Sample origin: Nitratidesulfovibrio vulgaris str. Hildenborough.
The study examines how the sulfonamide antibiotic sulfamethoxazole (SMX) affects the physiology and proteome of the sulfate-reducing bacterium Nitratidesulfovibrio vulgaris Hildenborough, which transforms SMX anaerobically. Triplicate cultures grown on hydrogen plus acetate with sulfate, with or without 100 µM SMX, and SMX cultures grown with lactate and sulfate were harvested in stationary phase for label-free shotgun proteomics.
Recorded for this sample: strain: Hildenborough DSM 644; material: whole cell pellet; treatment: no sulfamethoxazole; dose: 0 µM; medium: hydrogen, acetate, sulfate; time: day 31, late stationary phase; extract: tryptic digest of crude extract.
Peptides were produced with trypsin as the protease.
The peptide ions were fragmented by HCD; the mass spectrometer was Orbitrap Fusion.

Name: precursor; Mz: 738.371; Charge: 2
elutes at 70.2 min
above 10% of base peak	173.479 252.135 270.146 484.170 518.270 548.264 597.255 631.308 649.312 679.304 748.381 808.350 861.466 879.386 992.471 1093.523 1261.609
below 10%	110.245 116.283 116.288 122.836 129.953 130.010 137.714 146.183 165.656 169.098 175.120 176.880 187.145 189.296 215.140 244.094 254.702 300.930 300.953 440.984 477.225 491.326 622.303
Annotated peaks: y1 (175.120), a2 (187.145), b2 (215.140), internal TPA-H2O (252.135), internal TPA (270.146), y4 (477.225), y5 (548.264), y12-H2O(2+) (622.303), y12(2+) (631.308), y6 (679.304), y7 (808.350), y8 (879.386), y9 (992.471), y10 (1093.523), y12 (1261.609)
Best candidate: LTPATIAEMAAAC(+57.02)R
Reliability: almost certain, 99%
Next best: none
Mods: carbamidomethylation on C13 | Theoretical neutral mass: 1474.7272 Da | Explained intensity: 43% | Bonds covered: 9 of 13 | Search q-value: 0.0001 | Source protein: Gamma-glutamyl phosphate reductase (proA, Q72AN9) | Position in protein: 73-86 | Neutral mass: 1474.727 Da